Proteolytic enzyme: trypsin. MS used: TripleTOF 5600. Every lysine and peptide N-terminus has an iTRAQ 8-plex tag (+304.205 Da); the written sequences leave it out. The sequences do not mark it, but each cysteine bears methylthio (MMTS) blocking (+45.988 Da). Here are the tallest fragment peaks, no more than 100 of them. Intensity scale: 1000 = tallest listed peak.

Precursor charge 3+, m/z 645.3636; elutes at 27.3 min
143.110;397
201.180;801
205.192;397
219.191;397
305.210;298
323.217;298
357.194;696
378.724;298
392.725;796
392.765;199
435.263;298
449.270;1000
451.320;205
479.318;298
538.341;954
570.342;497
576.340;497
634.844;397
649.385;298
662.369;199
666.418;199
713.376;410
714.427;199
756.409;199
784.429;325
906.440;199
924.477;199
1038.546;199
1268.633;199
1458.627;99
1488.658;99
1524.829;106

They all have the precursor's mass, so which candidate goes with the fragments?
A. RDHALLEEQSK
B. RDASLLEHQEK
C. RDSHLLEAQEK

(A)
b and y ion matches: 9 for A, 2 for B and 2 for C.

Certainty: strong, 90%
Marked peaks:
305.210 → whole tag
392.725 → b4++
449.270 → b5++
451.320 → y1
538.341 → y2
576.340 → b2
634.844 → b8++
649.385 → y3-NH3
666.418 → y3
784.429 → b4
924.477 → y5